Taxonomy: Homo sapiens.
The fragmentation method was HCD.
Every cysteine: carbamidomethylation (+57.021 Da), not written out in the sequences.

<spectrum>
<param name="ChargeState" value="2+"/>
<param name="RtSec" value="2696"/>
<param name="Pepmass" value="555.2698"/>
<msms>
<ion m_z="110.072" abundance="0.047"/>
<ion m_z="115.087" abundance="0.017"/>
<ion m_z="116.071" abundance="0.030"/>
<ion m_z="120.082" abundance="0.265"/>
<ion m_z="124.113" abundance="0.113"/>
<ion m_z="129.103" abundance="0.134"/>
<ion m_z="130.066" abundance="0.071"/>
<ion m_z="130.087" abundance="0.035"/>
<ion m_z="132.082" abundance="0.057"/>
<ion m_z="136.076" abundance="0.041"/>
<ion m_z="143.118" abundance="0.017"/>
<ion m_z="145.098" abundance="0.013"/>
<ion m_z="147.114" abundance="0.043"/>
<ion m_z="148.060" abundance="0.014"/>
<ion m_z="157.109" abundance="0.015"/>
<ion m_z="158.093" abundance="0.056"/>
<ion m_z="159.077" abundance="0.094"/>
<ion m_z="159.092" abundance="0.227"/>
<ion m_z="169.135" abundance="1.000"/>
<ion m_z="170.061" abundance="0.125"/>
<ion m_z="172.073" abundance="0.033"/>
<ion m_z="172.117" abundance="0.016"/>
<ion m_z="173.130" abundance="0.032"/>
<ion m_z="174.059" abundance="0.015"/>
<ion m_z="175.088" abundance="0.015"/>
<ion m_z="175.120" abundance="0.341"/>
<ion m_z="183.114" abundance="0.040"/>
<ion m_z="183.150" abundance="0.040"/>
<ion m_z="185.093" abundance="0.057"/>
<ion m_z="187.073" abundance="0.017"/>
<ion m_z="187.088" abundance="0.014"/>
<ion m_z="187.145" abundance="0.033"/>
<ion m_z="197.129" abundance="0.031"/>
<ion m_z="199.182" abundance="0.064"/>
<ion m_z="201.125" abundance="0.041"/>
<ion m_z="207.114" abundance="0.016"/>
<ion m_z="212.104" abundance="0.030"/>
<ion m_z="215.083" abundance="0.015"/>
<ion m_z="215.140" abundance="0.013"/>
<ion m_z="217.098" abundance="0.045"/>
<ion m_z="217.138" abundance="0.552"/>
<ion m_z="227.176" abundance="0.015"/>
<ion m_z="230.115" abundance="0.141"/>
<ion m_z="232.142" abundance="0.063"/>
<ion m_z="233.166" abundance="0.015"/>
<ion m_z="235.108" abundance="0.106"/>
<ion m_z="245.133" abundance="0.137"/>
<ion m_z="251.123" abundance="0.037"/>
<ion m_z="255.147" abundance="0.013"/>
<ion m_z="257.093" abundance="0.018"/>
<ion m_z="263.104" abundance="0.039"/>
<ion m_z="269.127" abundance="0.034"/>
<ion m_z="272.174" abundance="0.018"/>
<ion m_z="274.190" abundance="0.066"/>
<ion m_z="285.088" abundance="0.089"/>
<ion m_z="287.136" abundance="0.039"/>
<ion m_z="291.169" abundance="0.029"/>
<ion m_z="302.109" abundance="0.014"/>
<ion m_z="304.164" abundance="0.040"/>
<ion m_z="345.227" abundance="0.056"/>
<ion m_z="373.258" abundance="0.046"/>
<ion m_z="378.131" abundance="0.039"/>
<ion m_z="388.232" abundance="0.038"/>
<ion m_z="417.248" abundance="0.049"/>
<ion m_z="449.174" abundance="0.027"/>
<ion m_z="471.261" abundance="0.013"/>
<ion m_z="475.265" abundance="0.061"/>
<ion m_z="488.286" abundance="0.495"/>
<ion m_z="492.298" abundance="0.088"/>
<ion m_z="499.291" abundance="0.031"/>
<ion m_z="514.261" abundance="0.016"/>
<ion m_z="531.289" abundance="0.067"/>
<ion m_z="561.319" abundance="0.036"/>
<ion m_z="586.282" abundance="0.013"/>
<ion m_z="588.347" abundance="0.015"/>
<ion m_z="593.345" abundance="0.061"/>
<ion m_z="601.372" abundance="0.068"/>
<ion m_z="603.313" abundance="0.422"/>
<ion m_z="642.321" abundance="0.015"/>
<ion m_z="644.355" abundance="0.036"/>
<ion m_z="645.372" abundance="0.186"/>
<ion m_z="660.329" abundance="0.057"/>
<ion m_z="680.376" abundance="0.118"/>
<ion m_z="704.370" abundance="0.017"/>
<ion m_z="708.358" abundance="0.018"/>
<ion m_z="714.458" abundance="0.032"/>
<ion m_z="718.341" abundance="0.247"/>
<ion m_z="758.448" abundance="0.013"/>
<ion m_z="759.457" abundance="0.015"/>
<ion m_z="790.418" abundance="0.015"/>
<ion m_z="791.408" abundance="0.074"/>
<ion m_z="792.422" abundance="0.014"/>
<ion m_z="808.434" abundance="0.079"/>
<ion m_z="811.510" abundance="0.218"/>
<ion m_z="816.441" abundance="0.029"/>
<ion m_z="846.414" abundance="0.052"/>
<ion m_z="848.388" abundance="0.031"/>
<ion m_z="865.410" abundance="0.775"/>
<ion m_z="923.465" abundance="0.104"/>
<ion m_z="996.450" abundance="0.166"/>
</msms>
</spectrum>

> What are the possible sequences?
IMFDDAIER
Certainty: near certain

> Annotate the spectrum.
120.082 F immonium
157.109 y1-H2O
158.093 y1-NH3
159.077 internal-DA-CO
175.120 y1
187.073 internal-DA
217.138 a2
235.108 internal-FD-CO
245.133 b2
263.104 internal-FD
287.136 y2-NH3
304.164 y2
378.131 internal-FDD
417.248 y3
471.261 y4-NH3
488.286 y4
586.282 y5-NH3
603.313 y5
718.341 y6
848.388 y7-NH3
865.410 y7
996.450 y8

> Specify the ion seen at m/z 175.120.
m/z 175.120, ion y1, the last residue (R), charge 1+.

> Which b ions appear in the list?
b2.

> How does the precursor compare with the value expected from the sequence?
The theoretical m/z is 555.2684, which gives an error of +2.5 ppm.